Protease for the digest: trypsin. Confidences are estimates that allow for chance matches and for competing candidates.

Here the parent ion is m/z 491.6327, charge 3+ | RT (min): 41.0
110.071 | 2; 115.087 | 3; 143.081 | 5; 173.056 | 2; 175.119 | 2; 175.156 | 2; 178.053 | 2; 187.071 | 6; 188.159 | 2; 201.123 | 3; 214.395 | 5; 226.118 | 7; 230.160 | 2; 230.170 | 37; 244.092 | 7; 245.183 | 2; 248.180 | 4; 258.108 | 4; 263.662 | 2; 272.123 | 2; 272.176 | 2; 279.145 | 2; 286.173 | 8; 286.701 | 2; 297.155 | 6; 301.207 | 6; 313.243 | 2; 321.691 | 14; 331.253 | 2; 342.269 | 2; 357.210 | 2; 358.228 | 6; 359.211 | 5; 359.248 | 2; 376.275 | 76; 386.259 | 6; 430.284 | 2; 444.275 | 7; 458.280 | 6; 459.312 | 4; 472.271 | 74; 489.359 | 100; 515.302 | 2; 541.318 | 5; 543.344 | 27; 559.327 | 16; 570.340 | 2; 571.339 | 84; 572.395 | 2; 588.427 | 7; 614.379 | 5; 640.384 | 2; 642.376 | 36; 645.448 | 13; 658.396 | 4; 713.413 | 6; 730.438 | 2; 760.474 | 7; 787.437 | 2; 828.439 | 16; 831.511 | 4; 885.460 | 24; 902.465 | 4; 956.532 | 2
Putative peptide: (tmt)-AGNVAADGVIK(tmt)
Probability correct: 99%
Modifications: a TMT 6/10/11-plex tag on the N-terminus and a TMT 6/10/11-plex tag on K11
Elemental formula: C59[13C]8H115N15[15N]2O19
Monoisotopic mass: 1471.8764 Da
Precursor mass error: -0.1 ppm
Explained intensity: 80%
Precursor neutral mass: 1471.876 Da
Interpreted peaks: 376.275 [y1], 489.359 [y2], 245.183 [y2^2], 588.427 [y3], 645.448 [y4], 760.474 [y5], 831.511 [y6], 301.207 [b1], 358.228 [b2], 472.271 [b3], 571.339 [b4], 642.376 [b5], 713.413 [b6], 828.439 [b7], 885.460 [b8], 359.248 [y1-NH3], 444.275 [a3], 543.344 [a4], 614.379 [a5], 115.087 [AA-CO internal], 143.081 [AA internal], 173.056 [DG internal], 187.071 [AD internal], 244.092 [ADG internal], 258.108 [AAD internal], 272.123 [DGV internal], 230.170 [tag ion]